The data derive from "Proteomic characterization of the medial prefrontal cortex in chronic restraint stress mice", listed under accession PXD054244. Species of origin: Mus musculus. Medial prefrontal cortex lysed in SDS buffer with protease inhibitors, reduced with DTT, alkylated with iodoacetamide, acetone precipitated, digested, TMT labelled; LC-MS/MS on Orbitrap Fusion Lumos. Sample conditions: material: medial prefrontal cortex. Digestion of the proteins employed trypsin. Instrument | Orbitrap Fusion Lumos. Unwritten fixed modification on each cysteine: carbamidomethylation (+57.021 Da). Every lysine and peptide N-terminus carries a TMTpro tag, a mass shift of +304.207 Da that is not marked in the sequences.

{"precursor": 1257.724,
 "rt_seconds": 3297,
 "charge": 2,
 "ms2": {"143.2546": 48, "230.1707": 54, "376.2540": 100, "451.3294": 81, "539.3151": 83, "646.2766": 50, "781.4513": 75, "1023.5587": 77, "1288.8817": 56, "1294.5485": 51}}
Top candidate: AYLELEITLSQEQIQK
Conf.: very likely, 90%
Modified residues: only the fixed ones
Chemical formula: C101[13C]14H190N22[15N]4O35
Bonds covered: 4 of 15
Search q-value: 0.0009
Source protein: Reticulon-1 (Rtn1, Q8K0T0)
Residues: 663-678
Species: Mus musculus
Order not fixed by the main ion series: L3-E4, L5-E6, I7-K16
Assignments: 376.2540 is b1 | 539.3151 is b2 | 781.4513 is b4 | 1023.5587 is b6